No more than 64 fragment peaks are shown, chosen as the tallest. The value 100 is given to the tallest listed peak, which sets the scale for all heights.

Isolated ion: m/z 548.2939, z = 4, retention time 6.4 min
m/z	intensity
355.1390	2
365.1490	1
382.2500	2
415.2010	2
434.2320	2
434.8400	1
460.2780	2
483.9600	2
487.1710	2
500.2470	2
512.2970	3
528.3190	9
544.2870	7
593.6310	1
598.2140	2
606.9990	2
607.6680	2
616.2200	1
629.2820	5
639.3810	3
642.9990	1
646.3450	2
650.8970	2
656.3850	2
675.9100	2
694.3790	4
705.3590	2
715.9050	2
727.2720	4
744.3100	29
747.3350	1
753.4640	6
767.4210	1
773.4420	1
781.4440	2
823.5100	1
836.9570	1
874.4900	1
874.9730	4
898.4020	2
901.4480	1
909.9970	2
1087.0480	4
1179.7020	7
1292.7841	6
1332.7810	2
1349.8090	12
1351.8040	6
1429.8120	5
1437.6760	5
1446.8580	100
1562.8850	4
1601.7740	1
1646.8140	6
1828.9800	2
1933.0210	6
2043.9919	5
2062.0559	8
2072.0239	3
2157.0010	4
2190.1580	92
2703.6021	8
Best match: KENAGEDPGLARQAPKPRKQ
Confidence in the match: near certain, 99%
PTMs: none
Elemental formula: C92H156N32O30
Precursor mass error: -9.1 ppm
Share of listed intensity explained: 76%
Bond coverage: 12 of 19
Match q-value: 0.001
Protein's organism: Homo sapiens
Neutral mass: 2189.146 Da
Order not shown by the fragments: A11-A14, P15-K16, P17-Q20
Matched peaks: y4 (528.3190), y6 +PK (753.4640), y10 (1179.7020), y11 +L (1292.7841), y12 +G (1349.8090), y13 +P (1446.8580), y14(2+) +D (781.4440), y16(2+) +GE (874.4900), y17(2+) +A (909.9970), y17(3+) (606.9990), y18 +N (1933.0210), y19 +E (2062.0559), b5 (500.2470), b6 +E (629.2820), b7 +D (744.3100), b9 +PG (898.4020), b14 (1437.6760), y5-NH3 (639.3810), y12-NH3 (1332.7810), y13-NH3 (1429.8120), y15-H2O(2+) (836.9570), b7-NH3 (727.2720), precursor (2190.1580), int KPR (382.2500)

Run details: Species sampled: Homo sapiens. Recorded for this sample: material: pleural effusion cells; clinical group: epithelioid malignant pleural mesothelioma; extract: HLA class I peptides (W6/32 immunoprecipitation). Peptides analyzed as is, no protease digest. Instrument of acquisition: Bruker Daltonics timsTOF series.